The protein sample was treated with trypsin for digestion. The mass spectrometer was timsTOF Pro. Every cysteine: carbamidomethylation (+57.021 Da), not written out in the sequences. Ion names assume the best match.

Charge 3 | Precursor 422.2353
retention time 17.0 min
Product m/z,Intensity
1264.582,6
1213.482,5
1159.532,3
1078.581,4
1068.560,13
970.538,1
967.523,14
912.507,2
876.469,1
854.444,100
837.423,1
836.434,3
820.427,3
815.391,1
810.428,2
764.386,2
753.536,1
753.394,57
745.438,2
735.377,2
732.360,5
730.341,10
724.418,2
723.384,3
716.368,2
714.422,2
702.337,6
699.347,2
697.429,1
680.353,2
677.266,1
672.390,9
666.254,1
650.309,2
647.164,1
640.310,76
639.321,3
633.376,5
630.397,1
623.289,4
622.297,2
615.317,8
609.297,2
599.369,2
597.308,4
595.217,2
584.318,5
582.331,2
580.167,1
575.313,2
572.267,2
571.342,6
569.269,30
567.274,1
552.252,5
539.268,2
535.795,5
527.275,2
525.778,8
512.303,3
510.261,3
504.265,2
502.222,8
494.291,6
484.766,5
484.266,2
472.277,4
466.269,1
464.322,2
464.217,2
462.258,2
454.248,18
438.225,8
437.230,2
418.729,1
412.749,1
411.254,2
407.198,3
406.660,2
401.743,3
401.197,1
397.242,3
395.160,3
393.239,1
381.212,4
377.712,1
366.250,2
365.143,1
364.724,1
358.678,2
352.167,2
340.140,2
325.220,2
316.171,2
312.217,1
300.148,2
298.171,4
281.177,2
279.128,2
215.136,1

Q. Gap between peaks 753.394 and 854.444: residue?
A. Observed difference: 101.050. Matching residue: threonine (T). Residue mass: 101.048.

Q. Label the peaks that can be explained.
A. 854.444 y8, 640.310 y6, 753.394 y7, 569.269 y5, 454.248 y4, 967.523 y9, 1068.560 y10, 525.778 y10-H2O++, 494.291 b5-H2O, 552.252 y5-NH3, 584.318 y11++, 623.289 y6-NH3, 298.171 b3, 836.434 y8-H2O, 512.303 b5, 411.254 b4, 735.377 y7-H2O, 437.230 y4-NH3, 484.266 y9++, 622.297 y6-H2O, 575.313 y11-H2O++, 393.239 b4-H2O, 215.136 int(TL), 401.197 int(TIAD), 837.423 y8-NH3

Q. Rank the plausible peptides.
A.
* PVTLTIADHAAR, 0.99

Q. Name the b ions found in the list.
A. b3, b4 and b5.

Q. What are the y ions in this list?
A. y4, y5, y6, y7, y8, y9, y10 and y11.

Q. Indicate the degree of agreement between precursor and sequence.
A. Using the theoretical m/z of 422.2385, one obtains an error of -7.5 ppm.

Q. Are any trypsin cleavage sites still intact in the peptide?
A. Zero missed sites.